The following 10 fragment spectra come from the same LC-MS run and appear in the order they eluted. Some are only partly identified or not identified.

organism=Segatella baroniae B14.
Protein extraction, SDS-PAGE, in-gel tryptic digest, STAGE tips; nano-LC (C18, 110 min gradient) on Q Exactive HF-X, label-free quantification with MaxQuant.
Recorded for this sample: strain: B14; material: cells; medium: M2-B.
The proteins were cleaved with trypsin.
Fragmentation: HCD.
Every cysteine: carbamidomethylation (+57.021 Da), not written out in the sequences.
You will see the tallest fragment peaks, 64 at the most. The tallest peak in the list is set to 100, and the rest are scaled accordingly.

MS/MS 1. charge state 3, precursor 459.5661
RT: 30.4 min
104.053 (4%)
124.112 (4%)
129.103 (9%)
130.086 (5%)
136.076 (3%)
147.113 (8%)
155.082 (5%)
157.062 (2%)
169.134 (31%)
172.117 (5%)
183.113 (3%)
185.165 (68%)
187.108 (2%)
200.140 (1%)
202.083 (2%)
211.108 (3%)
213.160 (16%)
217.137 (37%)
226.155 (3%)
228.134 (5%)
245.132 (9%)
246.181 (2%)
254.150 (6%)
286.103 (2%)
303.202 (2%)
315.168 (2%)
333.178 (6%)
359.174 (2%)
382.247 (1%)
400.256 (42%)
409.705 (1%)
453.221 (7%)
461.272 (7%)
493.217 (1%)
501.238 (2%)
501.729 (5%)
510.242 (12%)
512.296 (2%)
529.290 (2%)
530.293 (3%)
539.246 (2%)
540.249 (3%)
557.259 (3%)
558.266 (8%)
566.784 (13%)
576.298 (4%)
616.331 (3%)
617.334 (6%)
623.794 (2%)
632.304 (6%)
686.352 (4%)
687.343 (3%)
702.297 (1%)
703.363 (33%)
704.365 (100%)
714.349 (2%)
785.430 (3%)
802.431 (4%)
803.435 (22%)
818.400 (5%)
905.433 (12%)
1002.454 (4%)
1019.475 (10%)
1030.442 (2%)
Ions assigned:
147.113,y1
333.178,y3
461.272,y4
576.298,y5
818.400,y7
409.705,y7^2
905.433,y8
453.221,y8^2
1019.475,y9
510.242,y9^2
566.784,y10^2
632.304,y11^2
245.132,b2
129.103,y1-18
130.086,y1-17
315.168,y3-18
686.352,y6-18
1002.454,y9-17
501.238,y9-18^2
501.729,y9-17^2
558.266,y10-17^2
623.794,y11-17^2
217.137,a2
200.140,internal-LN-28
202.083,internal-NS
228.134,internal-LN
359.174,internal-MLN
104.053,immonium M
Suggested sequence: IMLNSNQDKGEK [confident]
Likely co-fragmented peptide: IVSSEPGVK/2 at m/z 458.26, with b2 213.160, y2 246.181, y3 303.202, y4 400.256, y6 616.331, y7 703.363, y8 802.431

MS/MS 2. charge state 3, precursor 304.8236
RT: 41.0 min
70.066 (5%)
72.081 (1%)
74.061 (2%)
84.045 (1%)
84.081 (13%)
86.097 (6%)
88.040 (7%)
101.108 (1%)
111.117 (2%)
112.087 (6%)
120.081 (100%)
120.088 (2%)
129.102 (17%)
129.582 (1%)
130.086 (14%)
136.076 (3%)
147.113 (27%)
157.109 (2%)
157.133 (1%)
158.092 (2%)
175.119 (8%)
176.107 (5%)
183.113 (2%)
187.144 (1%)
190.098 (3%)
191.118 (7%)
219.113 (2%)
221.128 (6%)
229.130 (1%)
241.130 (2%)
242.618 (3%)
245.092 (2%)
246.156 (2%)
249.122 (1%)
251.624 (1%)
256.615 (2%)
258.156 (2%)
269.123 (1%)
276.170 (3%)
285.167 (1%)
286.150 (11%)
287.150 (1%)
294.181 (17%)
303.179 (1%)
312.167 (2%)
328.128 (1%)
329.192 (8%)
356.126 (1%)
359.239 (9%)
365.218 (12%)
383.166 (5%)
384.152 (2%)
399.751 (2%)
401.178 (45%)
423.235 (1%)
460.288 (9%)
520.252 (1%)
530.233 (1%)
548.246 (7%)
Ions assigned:
147.113,y1
74.061,y1^2
294.181,y2
365.218,y3
183.113,y3^2
286.150,b2
401.178,b3
548.246,b4
129.102,y1-18
130.086,y1-17
276.170,y2-18
269.123,b2-17
383.166,b3-18
384.152,b3-17
530.233,b4-18
258.156,a2
520.252,a4
191.118,internal-FA-28
219.113,internal-FA
84.045,immonium E-18
84.081,immonium K-17
88.040,immonium D
101.108,immonium K
112.087,immonium R-17
120.081,immonium F
Suggested sequence: REDFAFK [confident]

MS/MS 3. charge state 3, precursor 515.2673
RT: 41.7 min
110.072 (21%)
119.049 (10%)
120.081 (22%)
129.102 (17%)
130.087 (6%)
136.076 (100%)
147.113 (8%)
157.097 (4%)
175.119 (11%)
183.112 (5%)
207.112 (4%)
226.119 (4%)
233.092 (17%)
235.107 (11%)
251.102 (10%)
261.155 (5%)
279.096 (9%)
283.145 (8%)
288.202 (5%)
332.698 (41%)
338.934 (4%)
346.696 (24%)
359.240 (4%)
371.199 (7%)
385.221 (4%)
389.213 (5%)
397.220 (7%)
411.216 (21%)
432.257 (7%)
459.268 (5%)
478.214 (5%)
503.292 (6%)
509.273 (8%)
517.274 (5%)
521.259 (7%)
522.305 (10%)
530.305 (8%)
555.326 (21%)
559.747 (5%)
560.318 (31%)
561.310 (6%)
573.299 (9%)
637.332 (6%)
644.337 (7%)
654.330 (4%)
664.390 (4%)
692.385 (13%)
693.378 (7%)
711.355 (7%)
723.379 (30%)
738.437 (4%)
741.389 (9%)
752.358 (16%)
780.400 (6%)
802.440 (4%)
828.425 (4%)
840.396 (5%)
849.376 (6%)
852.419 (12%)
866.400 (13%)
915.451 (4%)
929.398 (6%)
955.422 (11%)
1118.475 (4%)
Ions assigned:
175.119,y1
432.257,y4
503.292,y5
560.318,y6
723.379,y7
852.419,y8
385.221,b3
555.326,b5
692.385,b6
346.696,b6^2
411.216,b7^2
521.259,b9^2
664.390,a6
509.273,precursor-18^3
110.072,immonium H
136.076,immonium Y
Suggested sequence: IRDLGHEYGAVTGR [probable]
Likely co-fragmented peptide: YNDDYALR/2 at m/z 515.24, with y2 288.202, y3 359.240, y4 522.305, y5 637.332, y6 752.358, y7 866.400

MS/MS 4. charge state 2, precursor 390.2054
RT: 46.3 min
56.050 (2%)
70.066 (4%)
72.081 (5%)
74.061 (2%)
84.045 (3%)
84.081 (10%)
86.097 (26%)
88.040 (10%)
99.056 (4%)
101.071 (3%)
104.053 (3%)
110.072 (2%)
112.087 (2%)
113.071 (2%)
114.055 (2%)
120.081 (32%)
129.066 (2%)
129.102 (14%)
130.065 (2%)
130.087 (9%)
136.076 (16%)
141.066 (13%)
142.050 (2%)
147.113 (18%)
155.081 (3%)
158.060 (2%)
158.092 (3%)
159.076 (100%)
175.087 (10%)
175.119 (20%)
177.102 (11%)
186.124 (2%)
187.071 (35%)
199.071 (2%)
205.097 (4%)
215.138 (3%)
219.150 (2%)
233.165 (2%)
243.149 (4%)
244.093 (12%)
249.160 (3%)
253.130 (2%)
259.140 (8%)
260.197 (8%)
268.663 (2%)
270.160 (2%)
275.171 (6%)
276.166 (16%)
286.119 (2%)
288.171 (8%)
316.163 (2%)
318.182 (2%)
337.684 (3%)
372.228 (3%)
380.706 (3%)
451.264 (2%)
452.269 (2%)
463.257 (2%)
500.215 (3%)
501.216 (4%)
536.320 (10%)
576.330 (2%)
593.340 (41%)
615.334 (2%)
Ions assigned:
175.119,y1
276.166,y2
536.320,y4
268.663,y4^2
593.340,y5
187.071,b2
244.093,b3
158.092,y1-17
259.140,y2-17
372.228,y3-17
288.171,y5-18^2
88.040,a1
159.076,a2
101.071,internal-AG-28
129.066,internal-AG
177.102,internal-GF-28
205.097,internal-GF
215.138,internal-LT
318.182,internal-GFL
74.061,immonium T
86.097,immonium L/I
112.087,immonium R-17
120.081,immonium F
Suggested sequence: DAGFLTR [likely]

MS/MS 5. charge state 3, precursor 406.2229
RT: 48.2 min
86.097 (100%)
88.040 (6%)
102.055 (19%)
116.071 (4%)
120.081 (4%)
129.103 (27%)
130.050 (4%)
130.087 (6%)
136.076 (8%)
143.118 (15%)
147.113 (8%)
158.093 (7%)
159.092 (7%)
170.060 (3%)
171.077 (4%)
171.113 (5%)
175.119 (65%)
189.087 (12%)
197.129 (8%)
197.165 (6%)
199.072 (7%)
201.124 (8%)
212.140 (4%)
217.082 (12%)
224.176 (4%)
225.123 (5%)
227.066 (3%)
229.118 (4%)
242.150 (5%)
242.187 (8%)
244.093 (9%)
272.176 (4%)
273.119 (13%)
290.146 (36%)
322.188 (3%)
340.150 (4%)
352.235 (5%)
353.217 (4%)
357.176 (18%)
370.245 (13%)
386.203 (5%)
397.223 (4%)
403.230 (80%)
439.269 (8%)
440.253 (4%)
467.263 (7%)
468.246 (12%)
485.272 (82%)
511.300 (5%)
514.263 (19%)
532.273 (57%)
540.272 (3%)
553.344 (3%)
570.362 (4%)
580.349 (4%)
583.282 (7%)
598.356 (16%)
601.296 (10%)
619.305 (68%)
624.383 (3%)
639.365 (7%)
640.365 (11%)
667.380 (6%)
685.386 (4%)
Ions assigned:
175.119,y1
290.146,y2
403.230,y3
532.273,y4
619.305,y5
242.187,b2
370.245,b3
485.272,b4
598.356,b5
685.386,b6
158.093,y1-17
273.119,y2-17
386.203,y3-17
514.263,y4-18
601.296,y5-18
224.176,b2-18
352.235,b3-18
353.217,b3-17
467.263,b4-18
468.246,b4-17
580.349,b5-18
667.380,b6-18
570.362,a5
189.087,internal-SE-28
199.072,internal-SE-18
201.124,internal-LS
217.082,internal-SE
229.118,internal-DL
242.150,internal-LQ
244.093,internal-QD
357.176,internal-LQD
86.097,immonium L/I
88.040,immonium D
102.055,immonium E
Suggested sequence: KLQDLSELDR [confident]

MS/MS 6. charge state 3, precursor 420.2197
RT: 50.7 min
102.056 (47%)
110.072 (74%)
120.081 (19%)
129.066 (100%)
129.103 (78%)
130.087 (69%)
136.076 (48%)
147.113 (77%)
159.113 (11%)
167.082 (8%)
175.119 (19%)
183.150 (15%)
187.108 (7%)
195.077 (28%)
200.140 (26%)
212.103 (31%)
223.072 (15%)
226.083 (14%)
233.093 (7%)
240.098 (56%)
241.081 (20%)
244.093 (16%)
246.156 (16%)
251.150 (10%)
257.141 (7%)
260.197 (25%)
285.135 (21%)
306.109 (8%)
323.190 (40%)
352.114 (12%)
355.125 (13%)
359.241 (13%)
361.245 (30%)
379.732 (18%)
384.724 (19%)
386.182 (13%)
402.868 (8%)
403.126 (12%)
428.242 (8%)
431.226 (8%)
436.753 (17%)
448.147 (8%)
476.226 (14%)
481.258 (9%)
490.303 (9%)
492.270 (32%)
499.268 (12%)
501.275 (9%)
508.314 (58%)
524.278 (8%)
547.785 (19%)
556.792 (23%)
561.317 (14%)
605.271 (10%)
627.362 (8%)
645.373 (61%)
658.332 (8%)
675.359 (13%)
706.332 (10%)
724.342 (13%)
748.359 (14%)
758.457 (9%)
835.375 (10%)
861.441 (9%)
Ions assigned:
147.113,y1
260.197,y2
361.245,y3
508.314,y4
645.373,y5
323.190,y5^2
758.457,y6
379.732,y6^2
436.753,y7^2
501.275,y8^2
129.103,y1-18
130.087,y1-17
490.303,y4-18
627.362,y5-18
428.242,y7-17^2
492.270,y8-18^2
556.792,y9-17^2
240.098,b2-18
241.081,b2-17
102.056,a1
226.083,internal-EN-18
244.093,internal-EN
251.150,internal-IH
257.141,internal-HF-28
285.135,internal-HF
386.182,internal-HFT
499.268,internal-IHFT
110.072,immonium H
120.081,immonium F
Suggested sequence: EQENIHFTLK [confident]

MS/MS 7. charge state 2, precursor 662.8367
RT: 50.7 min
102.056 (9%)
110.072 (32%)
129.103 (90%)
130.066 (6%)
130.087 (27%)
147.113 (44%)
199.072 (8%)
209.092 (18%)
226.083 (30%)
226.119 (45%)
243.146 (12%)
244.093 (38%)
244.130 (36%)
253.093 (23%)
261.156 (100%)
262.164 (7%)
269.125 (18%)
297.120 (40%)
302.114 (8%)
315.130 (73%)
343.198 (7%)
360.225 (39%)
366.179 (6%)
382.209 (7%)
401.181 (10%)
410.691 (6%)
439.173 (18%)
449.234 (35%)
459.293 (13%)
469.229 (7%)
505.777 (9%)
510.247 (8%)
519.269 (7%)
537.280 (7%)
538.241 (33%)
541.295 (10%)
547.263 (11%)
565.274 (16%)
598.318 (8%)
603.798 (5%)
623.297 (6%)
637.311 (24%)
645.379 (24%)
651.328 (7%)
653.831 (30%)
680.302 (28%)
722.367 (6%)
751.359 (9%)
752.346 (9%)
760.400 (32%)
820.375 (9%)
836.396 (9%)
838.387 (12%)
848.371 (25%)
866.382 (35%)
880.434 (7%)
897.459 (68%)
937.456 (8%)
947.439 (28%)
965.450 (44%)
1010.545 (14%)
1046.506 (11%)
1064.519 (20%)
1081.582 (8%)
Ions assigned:
147.113,y1
261.156,y2
360.225,y3
459.293,y4
645.379,y5
760.400,y6
897.459,y7
449.234,y7^2
1010.545,y8
505.777,y8^2
1081.582,y9
541.295,y9^2
598.318,y10^2
244.093,b2
315.130,b3
565.274,b5
680.302,b6
866.382,b7
965.450,b8
1064.519,b9
129.103,y1-18
130.087,y1-17
243.146,y2-18
244.130,y2-17
343.198,y3-17
880.434,y7-17
226.083,b2-18
297.120,b3-18
547.263,b5-18
848.371,b7-18
947.439,b8-18
1046.506,b9-18
102.056,a1
537.280,a5
838.387,a7
937.456,a8
653.831,precursor-18^2
253.093,internal-HD
302.114,internal-DW
366.179,internal-IHD
401.181,internal-DWV
439.173,internal-HDW
538.241,internal-HDWV
110.072,immonium H
Suggested sequence: ENAIHDWVVNK [confident]

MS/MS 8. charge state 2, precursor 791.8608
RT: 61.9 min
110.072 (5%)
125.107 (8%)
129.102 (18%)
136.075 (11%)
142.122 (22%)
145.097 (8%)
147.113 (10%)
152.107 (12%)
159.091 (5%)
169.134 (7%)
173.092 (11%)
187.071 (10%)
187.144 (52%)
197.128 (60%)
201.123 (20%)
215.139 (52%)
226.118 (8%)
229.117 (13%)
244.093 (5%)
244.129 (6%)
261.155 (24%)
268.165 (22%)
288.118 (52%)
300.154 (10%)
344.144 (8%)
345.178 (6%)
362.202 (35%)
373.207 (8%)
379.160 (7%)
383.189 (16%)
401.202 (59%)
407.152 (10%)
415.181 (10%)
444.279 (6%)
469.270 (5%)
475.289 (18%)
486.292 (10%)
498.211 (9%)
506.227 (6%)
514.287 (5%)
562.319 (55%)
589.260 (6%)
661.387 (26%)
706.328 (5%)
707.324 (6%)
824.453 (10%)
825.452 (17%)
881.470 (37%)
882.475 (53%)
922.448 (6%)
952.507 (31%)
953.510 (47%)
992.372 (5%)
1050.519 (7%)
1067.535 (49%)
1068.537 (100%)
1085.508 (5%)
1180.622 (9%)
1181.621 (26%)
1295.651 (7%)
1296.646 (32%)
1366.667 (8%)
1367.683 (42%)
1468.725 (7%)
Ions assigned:
147.113,y1
444.279,y4
922.448,y8
1085.508,y9
498.211,b4
992.372,b8
129.102,y1-18
345.178,y6-17^2
110.072,immonium H
136.075,immonium Y
159.091,immonium W
Suggested sequence: SSWHYTDDFPSIK [probable]
Likely co-fragmented peptide: LTADIDAGYVSLTNK/2 at m/z 790.91, with b2 215.139, y2 261.155, y3 362.202, b4 401.202, y4 475.289, b5 514.287, y5 562.319, y6 661.387, y7 824.453, y8 881.470, y9 952.507, y10 1067.535, y11 1180.622, y12 1295.651

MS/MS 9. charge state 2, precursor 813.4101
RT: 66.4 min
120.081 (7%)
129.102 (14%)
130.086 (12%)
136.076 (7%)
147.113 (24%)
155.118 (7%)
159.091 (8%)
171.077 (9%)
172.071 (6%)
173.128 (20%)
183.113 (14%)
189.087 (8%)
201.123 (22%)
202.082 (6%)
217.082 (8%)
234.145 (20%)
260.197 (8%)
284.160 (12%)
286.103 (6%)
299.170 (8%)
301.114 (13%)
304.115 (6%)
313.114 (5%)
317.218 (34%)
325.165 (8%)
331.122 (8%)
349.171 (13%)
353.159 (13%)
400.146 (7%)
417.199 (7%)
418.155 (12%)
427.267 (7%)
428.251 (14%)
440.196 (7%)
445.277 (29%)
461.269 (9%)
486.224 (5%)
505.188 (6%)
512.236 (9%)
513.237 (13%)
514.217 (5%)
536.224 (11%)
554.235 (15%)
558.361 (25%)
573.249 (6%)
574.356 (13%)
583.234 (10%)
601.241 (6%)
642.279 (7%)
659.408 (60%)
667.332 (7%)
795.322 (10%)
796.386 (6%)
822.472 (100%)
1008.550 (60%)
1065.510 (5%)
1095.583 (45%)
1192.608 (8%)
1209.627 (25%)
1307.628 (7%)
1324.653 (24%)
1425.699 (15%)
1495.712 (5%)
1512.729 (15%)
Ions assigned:
147.113,y1
260.197,y2
317.218,y3
445.277,y4
558.361,y5
659.408,y6
822.472,y7
1008.550,y8
1095.583,y9
1209.627,y10
1324.653,y11
1425.699,y12
1512.729,y13
201.123,b2
417.199,b4
129.102,y1-18
130.086,y1-17
427.267,y4-18
428.251,y4-17
1192.608,y10-17
1307.628,y11-17
1495.712,y13-17
183.113,b2-18
284.160,b3-18
514.217,b5-17
601.241,b6-17
173.128,a2
171.077,internal-ST-18
189.087,internal-ST
202.082,internal-NS
217.082,internal-TD
286.103,internal-STD-18
299.170,internal-LQG
304.115,internal-STD
313.114,internal-TDN-18
331.122,internal-TDN
418.155,internal-STDN
136.076,immonium Y
159.091,immonium W
Suggested sequence: ISTDNSWYTLQGIK [confident]

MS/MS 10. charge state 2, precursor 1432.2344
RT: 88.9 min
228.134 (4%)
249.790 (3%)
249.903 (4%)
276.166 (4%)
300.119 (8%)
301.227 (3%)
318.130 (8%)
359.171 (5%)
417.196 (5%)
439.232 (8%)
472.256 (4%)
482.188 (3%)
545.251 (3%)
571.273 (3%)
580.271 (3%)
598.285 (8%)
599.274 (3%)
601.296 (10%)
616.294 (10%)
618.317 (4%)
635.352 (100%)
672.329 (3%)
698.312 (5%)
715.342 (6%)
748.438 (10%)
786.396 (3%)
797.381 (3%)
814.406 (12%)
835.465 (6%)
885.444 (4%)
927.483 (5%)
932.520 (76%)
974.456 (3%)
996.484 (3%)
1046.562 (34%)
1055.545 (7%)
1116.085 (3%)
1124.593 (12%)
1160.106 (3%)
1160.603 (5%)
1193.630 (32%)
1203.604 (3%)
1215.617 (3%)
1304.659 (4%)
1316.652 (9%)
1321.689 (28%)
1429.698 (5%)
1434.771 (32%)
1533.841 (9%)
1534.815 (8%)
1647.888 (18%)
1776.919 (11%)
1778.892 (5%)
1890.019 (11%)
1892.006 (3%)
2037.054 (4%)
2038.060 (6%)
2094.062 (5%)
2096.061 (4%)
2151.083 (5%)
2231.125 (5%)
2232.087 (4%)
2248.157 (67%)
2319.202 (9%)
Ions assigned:
276.166,y2
439.232,y3
635.352,y5
748.438,y6
835.465,y7
932.520,y8
1046.562,y9
1193.630,y10
1321.689,y11
1434.771,y12
1533.841,y13
1647.888,y14
1776.919,y15
1890.019,y16
2037.054,y17
2248.157,y20
1124.593,y20^2
2319.202,y21
1160.106,y21^2
318.130,b3
417.196,b4
545.251,b5
616.294,b6
974.456,b10
1429.698,b14
618.317,y5-17
1304.659,y11-17
2231.125,y20-17
1116.085,y20-17^2
1215.617,y22-17^2
300.119,b3-18
598.285,b6-18
599.274,b6-17
228.134,internal-VQ
359.171,internal-FNP
472.256,internal-PGGFL
601.296,internal-PGGFLE
1160.603,y21^2 M+1
2038.060,y17 M+1
Suggested sequence: TSEVQAPGGFLENVLQFNPSLPVYTR [confident]